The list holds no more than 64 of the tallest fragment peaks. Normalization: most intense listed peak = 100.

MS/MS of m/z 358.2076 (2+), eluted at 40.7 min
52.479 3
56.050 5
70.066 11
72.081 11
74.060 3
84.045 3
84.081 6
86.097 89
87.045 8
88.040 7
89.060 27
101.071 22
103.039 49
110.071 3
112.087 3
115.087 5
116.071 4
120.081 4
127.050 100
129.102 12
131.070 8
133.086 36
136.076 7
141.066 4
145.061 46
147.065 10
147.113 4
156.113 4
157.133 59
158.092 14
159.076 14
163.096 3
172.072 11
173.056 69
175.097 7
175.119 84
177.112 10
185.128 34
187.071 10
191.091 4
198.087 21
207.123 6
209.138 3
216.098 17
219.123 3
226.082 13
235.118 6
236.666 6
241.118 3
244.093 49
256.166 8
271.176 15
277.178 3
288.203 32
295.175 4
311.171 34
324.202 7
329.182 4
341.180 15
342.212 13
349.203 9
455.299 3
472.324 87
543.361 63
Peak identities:
86.097	imm L/I
88.040	imm D
112.087	imm R-NH3
145.061	a(2)+
157.133	internal AL-CO
158.092	y(1)-NH3+
159.076	internal DA-CO
173.056	b(2)+
175.119	y(1)+
185.128	internal AL
187.071	internal DA
216.098	a(3)+
226.082	b(3)-H2O+
236.666	y(4)++
244.093	b(3)+
256.166	internal ALA
271.176	y(2)-NH3+
288.203	y(2)+
342.212	y(3)-NH3+
349.203	precursor-H2O++
455.299	y(4)-NH3+
472.324	y(4)+
543.361	y(5)+
Top hit: GDALALR [moderate]
Measured neutral mass: 714.401 Da

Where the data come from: Origin (species): Segatella baroniae B14. The sample: strain: B14; material: cells; medium: M2-B. Cleavage enzyme: trypsin. Setup: Q Exactive HF, HCD.